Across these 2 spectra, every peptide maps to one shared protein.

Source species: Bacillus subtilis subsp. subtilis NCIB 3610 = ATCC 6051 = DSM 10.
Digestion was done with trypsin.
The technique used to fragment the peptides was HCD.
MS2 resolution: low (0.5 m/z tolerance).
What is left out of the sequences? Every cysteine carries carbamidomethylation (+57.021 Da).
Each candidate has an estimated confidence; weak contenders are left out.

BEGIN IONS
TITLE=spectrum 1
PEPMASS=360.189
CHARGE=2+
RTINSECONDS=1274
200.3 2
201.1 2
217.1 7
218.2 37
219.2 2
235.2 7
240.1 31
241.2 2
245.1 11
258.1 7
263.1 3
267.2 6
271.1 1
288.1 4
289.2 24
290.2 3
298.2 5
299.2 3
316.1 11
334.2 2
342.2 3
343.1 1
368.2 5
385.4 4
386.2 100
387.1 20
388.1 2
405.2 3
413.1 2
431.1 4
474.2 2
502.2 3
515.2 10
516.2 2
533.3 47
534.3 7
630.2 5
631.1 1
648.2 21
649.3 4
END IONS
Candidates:
1. ADFPAAK	0.99
Peak identities:
  218.2 y2
  289.2 y3
  386.2 y4
  533.3 y5
  267.2 y5 2+
  648.2 y6
  431.1 b4
  502.2 b5
  201.1 y2-NH3
  271.1 y3-H2O
  368.2 y4-H2O
  515.2 y5-H2O
  316.1 b3-H2O
  413.1 b4-H2O
  387.1 y4 isotope
  534.3 y5 isotope
  649.3 y6 isotope

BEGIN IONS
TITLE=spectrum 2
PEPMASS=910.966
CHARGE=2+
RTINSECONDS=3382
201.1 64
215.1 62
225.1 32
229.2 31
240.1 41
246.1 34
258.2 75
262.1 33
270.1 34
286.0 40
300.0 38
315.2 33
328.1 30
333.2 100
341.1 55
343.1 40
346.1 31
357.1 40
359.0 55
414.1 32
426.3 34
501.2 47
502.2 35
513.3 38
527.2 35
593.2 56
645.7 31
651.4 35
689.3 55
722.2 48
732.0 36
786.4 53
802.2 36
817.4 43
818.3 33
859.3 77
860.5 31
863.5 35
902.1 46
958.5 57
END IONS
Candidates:
1. VGTFDTELVHEFLWK	0.99
Peak identities:
  333.2 y2
  593.2 y4
  722.2 y5
  859.3 y6
  958.5 y7
  651.4 y10 2+
  258.2 b3
  863.5 b8
  315.2 y2-H2O
  240.1 b3-H2O
  902.1 precursor-H2O 2+
  860.5 y6 isotope

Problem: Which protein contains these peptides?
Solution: Imidazoleglycerol-phosphate dehydratase (hisB, O34683).

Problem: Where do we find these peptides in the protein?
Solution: ADFPAAK (119-125), VGTFDTELVHEFLWK (126-140).

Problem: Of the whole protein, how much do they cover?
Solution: They cover 22 of 194 residues (11%).